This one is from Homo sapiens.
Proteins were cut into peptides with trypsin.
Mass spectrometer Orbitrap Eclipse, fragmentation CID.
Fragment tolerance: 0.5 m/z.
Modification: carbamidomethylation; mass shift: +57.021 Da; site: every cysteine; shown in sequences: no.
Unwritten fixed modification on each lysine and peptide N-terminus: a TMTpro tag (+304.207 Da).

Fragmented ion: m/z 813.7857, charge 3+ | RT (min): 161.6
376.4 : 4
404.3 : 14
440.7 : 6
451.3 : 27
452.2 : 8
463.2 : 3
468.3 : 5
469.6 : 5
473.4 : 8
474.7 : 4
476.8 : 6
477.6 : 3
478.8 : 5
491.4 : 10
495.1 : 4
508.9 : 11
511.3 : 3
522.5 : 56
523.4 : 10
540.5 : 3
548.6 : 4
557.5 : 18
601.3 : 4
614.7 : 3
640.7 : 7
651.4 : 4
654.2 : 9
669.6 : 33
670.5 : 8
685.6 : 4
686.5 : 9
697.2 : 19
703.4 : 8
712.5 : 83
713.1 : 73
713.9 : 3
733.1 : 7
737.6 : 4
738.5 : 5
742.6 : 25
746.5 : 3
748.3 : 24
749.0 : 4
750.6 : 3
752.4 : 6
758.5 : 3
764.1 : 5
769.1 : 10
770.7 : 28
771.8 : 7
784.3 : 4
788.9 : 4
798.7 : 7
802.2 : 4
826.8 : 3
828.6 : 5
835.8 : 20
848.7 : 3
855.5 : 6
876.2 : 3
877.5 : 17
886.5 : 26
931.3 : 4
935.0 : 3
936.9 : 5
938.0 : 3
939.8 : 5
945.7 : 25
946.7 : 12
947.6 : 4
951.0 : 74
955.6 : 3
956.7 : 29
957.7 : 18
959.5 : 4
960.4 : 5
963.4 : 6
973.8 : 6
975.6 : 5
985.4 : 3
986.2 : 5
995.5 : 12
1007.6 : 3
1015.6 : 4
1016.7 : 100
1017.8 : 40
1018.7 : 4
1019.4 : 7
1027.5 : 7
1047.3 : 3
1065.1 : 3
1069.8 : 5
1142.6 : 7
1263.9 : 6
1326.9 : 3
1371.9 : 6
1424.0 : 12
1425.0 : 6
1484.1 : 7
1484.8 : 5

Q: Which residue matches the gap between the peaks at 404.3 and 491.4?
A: The spacing of 87.1 matches serine (S), whose residue mass is 87.0.

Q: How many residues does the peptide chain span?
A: 16 residues long.

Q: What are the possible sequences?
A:
1. VSPPLM[Oxidation]APPCIWTFAK	0.99

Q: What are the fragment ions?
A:
404.3: b1+
451.3: y1+
452.2: y1+ isotope
473.4: b2-H2O+
491.4: b2+
508.9: b7++
522.5: y2+
523.4: y2+ isotope
557.5: b8++
669.6: y3+
670.5: y3+ isotope
685.6: b4+
712.5: y9++
742.6: b11++
748.3: y10++
770.7: y4+ or a5+
798.7: b5+
835.8: b12++
945.7: b6+
946.7: b6+ isotope
956.7: y5+
957.7: y5+ isotope
995.5: b15++
1016.7: b7+
1017.8: b7+ isotope
1069.8: y6+
1326.9: y8+
1424.0: y9+
1425.0: y9+ isotope
1484.1: b11+

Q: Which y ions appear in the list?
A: y1, y2, y3, y5, y6, y8, y9 and y10.

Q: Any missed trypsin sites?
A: No.

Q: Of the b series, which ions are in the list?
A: b1, b2, b4, b5, b6, b7, b8, b11, b12 and b15.